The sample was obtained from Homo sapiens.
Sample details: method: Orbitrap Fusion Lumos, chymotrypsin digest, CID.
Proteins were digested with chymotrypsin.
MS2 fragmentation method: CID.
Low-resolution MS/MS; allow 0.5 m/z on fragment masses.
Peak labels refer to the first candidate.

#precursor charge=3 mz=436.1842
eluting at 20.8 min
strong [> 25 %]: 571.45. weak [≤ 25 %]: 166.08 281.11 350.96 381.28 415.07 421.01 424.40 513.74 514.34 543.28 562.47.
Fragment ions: 571.45 is b10++; 166.08 is y1; 513.74 is b9++; 381.28 is b10+++; 562.47 is b10-H2O++; 281.11 is y2
Best match: KEHAVEGDC(cam)DF
Probability: 0.60
Other contenders: nothing close